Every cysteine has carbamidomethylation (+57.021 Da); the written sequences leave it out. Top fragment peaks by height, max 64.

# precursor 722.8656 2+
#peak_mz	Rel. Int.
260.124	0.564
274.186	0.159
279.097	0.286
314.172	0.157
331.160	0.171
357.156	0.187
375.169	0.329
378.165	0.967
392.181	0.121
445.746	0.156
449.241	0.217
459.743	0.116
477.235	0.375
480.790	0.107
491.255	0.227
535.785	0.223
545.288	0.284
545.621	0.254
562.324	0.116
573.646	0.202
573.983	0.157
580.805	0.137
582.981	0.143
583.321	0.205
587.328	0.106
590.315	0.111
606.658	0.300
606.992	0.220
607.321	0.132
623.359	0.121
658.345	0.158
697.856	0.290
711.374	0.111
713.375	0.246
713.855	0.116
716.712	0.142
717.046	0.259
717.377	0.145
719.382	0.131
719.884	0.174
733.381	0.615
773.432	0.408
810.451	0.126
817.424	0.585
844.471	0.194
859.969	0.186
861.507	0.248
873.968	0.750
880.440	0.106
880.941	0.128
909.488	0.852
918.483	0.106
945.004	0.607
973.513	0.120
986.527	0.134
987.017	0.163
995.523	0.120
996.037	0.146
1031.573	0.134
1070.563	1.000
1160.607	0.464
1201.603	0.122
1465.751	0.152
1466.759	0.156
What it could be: {"DKMPEAPSGPFIR": "90%"}
Molecular formula: C64H101N17O19S
Monoisotopic mass: 1443.7180 Da
Error: -1.0 ppm
Explained intensity: 17%
Bond coverage: 5 of 12
Protein match: Putative endonuclease Z1 domain-containing protein (MXAN_3602, Q1D6D3)
Location: 874-886
Precursor neutral mass: 1443.717 Da
Residues whose order the peaks leave open: D1-K2, P7-R13
What each peak is:
- b3-H2O, 357.156
- b3, 375.169
- y10^2, 535.785
- parent-H2O^2, 713.855
- y7, 773.432
- y8, 844.471
- y9, 973.513
- y10, 1070.563
- y11, 1201.603

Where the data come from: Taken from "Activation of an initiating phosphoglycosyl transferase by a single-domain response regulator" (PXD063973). The sample comes from Myxococcus xanthus DK 1622. Sample conditions: strain: DK1622 background; material: cells. For digestion, trypsin was used. The measurements used Orbitrap Exploris 480 as the mass spectrometer and HCD for fragmentation.